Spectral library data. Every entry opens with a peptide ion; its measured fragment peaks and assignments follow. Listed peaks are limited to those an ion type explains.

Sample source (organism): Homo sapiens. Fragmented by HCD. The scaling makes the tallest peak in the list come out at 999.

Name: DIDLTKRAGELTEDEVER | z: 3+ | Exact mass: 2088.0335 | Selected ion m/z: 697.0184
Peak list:
102.055 148 <imm E> / 175.118 138 <y1> / 187.144 94 <int(LT-CO)> / 201.123 999 <a2> / 215.139 147 <int(LT)> /
229.118 253 <b2> / 315.144 96 <y5-H2O^2+> / 316.149 125 <a3> / 344.144 186 <b3> / 532.271 84 <y4> /
647.296 68 <y5> / 766.386 83 <y13^2+> / 776.341 73 <y6> / 816.907 188 <y14^2+> / 817.412 223 <y14^2+ isotope> /
873.454 152 <y15^2+> / 877.387 97 <y7> / 930.970 328 <y16^2+>
Conf.: 99%

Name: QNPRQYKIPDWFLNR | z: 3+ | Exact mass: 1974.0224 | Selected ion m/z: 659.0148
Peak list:
101.071 230 <a1> / 120.081 641 <imm F> / 136.076 492 <imm Y> / 159.092 225 <imm W> / 175.119 226 <y1> /
213.087 346 <int(PD)> / 226.082 120 <b2-NH3> / 243.108 141 <b2> / 449.238 231 <b7-H2O^2+> / 474.239 347 <y7^2+> /
505.781 186 <b8-H2O^2+> / 506.276 291 <b8-NH3^2+> / 514.786 340 <b8^2+> / 549.315 196 <y4> / 653.347 117 <precursor-NH3^3+> /
673.379 200 <int(PRQYK)> / 735.394 664 <y5> / 770.354 154 <b6-NH3> / 787.392 130 <b6> / 850.424 206 <y6> /
915.480 325 <b7> / 947.471 999 <y7> / 1000.562 132 <a8> / 1028.557 201 <b8>
Conf.: 99%

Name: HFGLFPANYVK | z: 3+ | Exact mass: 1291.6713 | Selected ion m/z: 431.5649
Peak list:
110.072 192 <imm H> / 120.081 999 <imm F> / 129.103 81 <y1-H2O> / 130.087 77 <y1-NH3> / 136.076 64 <imm Y> /
141.103 72 <int(PA-CO)> / 147.113 100 <y1> / 169.097 66 <int(PA)> / 186.087 46 <int(AN)> / 246.181 65 <y2> /
250.119 75 <int(NY-CO)> / 257.140 137 <a2> / 278.114 49 <int(NY)> / 283.141 200 <int(PAN)> / 285.135 346 <b2> /
324.146 339 <b3-H2O> / 342.157 268 <b3> / 346.193 138 <y6^2+> / 349.150 105 <int(ANY)> / 377.184 57 <int(NYV)> /
409.243 76 <y3> / 427.246 280 <a4> / 446.204 168 <int(PANY)> / 455.241 423 <b4> / 523.287 98 <y4> /
545.270 40 <int(PANYV)> / 574.316 74 <a5> / 594.326 165 <y5> / 602.310 108 <b5> / 691.378 229 <y6>
Conf.: 99%

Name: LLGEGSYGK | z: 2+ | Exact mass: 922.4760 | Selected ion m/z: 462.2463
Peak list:
129.103 44 <y1-H2O> / 130.086 16 <y1-NH3> / 136.076 34 <imm Y> / 147.113 30 <y1> / 186.124 29 <y2-H2O> /
187.072 29 <int(GE)> / 199.181 580 <a2> / 204.135 113 <y2> / 227.176 110 <b2> / 244.093 15 <int(GEG)> /
284.197 24 <b3> / 331.124 21 <int(GEGS)> / 367.198 105 <y3> / 405.703 18 <y8^2+> / 454.231 36 <y4> /
511.252 173 <y5> / 622.283 16 <y6-H2O> / 640.294 52 <y6> / 679.306 43 <y7-H2O> / 697.316 999 <y7> /
810.399 235 <y8>
Conf.: 99%

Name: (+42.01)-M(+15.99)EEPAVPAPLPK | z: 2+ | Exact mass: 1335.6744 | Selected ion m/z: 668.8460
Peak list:
129.103 55 <y1-H2O> / 141.102 65 <int(PA-CO)> / 147.113 34 <y1> / 162.059 92 <a1> / 169.097 340 <int(PA)> /
183.149 73 <int(PL-CO)> / 190.054 999 <b1> / 211.144 53 <int(PL)> / 226.155 113 <y2-H2O> / 231.098 77 <int(EE-CO)> /
241.082 303 <int(EE-H2O)> / 244.166 396 <y2> / 255.098 146 <b2-CH4SO> / 259.093 457 <int(EE)> / 266.150 103 <int(PAP)> /
268.166 139 <int(PAV)> / 319.096 220 <b2> / 338.135 75 <int(EEP-H2O)> / 356.146 100 <int(EEP)> / 379.235 263 <int(PAPL)> /
384.141 85 <b3-CH4SO> / 430.130 27 <b3-H2O> / 445.281 29 <y9^2+> / 448.137 82 <b3> / 454.303 363 <y4> /
525.342 46 <y5> / 622.393 980 <y6> / 721.460 114 <y7> / 792.501 57 <y8> / 889.552 532 <y9> /
1147.630 28 <y11>
Conf.: 99%